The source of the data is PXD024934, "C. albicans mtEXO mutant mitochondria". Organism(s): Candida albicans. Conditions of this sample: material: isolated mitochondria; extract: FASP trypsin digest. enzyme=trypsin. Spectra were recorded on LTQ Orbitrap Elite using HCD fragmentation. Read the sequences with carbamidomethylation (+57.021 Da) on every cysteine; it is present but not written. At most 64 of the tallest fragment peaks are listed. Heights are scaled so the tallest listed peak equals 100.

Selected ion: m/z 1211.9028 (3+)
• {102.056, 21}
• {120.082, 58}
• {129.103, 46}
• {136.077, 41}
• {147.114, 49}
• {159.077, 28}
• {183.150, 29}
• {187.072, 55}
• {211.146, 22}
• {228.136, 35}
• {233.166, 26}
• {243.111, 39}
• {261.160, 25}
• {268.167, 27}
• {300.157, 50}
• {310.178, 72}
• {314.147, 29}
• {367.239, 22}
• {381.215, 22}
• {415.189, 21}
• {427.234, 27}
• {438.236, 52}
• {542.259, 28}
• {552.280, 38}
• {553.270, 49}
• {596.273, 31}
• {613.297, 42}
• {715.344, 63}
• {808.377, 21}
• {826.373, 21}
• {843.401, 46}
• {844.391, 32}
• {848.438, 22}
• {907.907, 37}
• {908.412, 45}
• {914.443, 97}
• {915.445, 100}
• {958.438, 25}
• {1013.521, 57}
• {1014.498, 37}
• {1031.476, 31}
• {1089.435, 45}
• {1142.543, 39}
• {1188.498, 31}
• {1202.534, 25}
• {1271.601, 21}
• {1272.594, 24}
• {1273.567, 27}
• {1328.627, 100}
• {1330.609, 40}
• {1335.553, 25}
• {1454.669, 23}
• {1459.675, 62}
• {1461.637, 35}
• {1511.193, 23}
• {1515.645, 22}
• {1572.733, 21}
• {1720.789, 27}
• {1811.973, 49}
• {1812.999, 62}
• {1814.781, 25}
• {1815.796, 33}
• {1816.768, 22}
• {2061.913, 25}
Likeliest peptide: DALNQALSEELDR[Deamidated]DEDVFLMGEEVAQYNGAYK
P(correct): 35%
Alternatives: DALNQALSEELDRDEDVFLMGEEVAQYNGAYK as its M+1 isotope, 15%
Either deamidation, or the instrument picked a heavier isotope.
Precursor neutral mass: 3632.687 Da
Assignments (first sequence):
imm. E: 102.056
imm. F: 120.082
y(1)-H2O: 129.103
imm. Y: 136.077
y(1): 147.114
a(2): 159.077
b(2): 187.072
int(LN): 228.136
int(FL-CO): 233.166
int(NQ): 243.111
int(FL): 261.160
b(3): 300.157
y(2): 310.178
int(NQA): 314.147
y(3): 381.215
int(ALNQ): 427.234
y(4): 438.236
b(5): 542.259
y(5): 552.280
b(6)-NH3: 596.273
b(6): 613.297
y(6): 715.344
y(7)-NH3: 826.373
y(7): 843.401
b(16)^2: 908.412
y(8): 914.443
y(8) iso1: 915.445
y(9): 1013.521
b(18)^2: 1031.476
y(10): 1142.543
y(11): 1271.601
y(11) iso1: 1272.594
y(22)-NH3^2: 1273.567
y(12): 1328.627
y(25)^2: 1454.669
y(13): 1459.675
y(26)^2: 1511.193
y(14): 1572.733
b(16): 1815.796
b(18): 2061.913